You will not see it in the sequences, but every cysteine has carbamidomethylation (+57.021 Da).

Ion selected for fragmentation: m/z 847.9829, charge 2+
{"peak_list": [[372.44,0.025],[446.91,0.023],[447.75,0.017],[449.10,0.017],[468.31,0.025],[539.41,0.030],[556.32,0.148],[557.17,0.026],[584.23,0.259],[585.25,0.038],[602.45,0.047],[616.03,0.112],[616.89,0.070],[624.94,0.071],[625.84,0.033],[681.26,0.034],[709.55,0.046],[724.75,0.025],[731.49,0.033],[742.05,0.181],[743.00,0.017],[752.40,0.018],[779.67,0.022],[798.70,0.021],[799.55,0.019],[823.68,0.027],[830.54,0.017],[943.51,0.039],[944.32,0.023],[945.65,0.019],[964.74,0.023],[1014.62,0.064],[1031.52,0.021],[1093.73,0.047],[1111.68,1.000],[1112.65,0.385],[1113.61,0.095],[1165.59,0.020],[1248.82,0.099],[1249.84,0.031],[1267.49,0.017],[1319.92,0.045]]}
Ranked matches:
#1 VLYAHPAVLEASVVAR - near certain
Modified residues: none
Mass error: -0.2 ppm
Bonds covered: 9 of 15
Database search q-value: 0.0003
Peak labels:
a5 or y11 2+	556.32
b5	584.23
b5 iso1	585.25
y6	602.45
y12-H2O 2+	616.03
y12 2+	624.94
b6	681.26
y7	731.49
y14 2+	742.05
b7	752.40
y15 2+	798.70
y9	943.51
y9 iso1	944.32
b9	964.74
y10	1014.62
y11	1111.68
y11 iso1	1112.65
y12	1248.82
y12 iso1	1249.84
y13	1319.92

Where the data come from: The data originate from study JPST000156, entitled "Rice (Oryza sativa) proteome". organism=Oryza sativa. Sample conditions: material: undifferentiated cultured cells; extract: tryptic digest. The digestion used trypsin. Measured on LTQ Orbitrap. Fragment masses are of low resolution, good to about 0.5 m/z.